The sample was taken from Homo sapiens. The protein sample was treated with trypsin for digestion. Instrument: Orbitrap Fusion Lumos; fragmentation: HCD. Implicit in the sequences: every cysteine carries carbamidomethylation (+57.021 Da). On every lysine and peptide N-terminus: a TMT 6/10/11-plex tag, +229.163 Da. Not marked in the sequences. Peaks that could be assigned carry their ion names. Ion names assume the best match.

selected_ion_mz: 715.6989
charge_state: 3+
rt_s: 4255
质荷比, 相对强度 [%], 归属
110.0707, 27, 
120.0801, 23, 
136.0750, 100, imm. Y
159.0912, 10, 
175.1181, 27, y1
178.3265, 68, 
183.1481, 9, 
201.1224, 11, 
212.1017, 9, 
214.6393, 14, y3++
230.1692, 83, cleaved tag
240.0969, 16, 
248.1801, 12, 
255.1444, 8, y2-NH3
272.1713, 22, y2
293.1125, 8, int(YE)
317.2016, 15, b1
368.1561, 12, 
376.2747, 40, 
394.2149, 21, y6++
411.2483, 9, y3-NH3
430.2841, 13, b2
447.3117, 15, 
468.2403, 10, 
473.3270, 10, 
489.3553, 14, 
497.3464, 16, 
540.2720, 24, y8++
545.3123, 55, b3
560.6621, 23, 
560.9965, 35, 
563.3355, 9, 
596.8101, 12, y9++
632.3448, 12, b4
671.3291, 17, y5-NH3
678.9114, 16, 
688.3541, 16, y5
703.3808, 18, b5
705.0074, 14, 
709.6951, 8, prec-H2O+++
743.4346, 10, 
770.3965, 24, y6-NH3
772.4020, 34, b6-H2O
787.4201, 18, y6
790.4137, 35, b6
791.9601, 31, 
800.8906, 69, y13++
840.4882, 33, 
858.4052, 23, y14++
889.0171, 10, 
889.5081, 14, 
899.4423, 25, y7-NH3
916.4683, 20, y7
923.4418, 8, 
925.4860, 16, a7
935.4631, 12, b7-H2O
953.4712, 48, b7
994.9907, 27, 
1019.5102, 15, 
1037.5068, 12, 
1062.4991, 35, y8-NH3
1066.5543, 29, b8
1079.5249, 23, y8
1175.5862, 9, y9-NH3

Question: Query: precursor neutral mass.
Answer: 2144.075 Da = 3 × (m/z − 1.00728).

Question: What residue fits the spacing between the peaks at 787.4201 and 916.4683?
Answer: The gap equals 129.0482 and corresponds to glutamate (E), which has a residue mass of 129.0426.

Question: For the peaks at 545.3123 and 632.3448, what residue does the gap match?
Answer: The spacing of 87.0325 matches serine (S), whose residue mass is 87.0320.

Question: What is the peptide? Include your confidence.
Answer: SLN[Deamidated]SASYLYEVMERPR
P(correct): 99%
Also possible: -

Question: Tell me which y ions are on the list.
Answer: y1, y2, y3, y5, y6, y7, y8, y9, y13 and y14.

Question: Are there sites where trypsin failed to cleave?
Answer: There are none.

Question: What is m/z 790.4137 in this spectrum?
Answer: The ion observed at m/z 790.4137 is b6. It represents the first 6 residues (SLNSAS), charge 1+.

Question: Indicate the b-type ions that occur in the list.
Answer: b1, b2, b3, b4, b5, b6, b7 and b8.